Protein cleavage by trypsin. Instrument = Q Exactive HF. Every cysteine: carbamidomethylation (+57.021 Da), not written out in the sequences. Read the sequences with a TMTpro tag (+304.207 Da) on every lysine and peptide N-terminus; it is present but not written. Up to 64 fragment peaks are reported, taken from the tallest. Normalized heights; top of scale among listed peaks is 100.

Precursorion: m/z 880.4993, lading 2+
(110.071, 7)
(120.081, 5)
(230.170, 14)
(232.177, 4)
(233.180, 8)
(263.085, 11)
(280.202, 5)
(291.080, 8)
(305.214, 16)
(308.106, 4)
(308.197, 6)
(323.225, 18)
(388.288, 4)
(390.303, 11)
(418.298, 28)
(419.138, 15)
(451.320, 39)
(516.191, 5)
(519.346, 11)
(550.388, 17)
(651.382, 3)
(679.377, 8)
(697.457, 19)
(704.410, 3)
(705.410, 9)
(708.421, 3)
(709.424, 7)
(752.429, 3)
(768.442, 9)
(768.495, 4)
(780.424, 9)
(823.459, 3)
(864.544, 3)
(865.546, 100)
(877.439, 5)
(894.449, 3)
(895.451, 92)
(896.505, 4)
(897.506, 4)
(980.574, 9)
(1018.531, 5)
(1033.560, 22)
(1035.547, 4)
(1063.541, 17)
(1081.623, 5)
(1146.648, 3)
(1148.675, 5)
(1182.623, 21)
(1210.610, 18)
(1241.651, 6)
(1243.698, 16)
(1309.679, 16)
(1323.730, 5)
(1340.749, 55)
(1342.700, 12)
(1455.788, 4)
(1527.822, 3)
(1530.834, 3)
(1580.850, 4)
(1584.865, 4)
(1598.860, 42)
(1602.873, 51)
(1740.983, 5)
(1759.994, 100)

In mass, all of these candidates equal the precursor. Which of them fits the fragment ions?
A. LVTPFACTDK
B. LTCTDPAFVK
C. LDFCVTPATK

The answer is B. Number of matched b and y ions: 4 for A, 17 for B and 4 for C.

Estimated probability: 0.99
Fragment assignments: 451.32 [y1]; 550.39 [y2]; 697.46 [y3]; 768.50 [y4]; 865.55 [y5]; 980.57 [y6]; 1081.62 [y7]; 1241.65 [y8]; 1342.70 [y9]; 418.30 [b1]; 519.35 [b2]; 679.38 [b3]; 780.42 [b4]; 895.45 [b5]; 1063.54 [b7]; 1210.61 [b8]; 1309.68 [b9]; 877.44 [b5-H2O]; 390.30 [a1]; 651.38 [a3]; 752.43 [a4]; 1035.55 [a7]; 1759.99 [precursor]; 120.08 [Imm-F]; 305.21 [cleaved tag]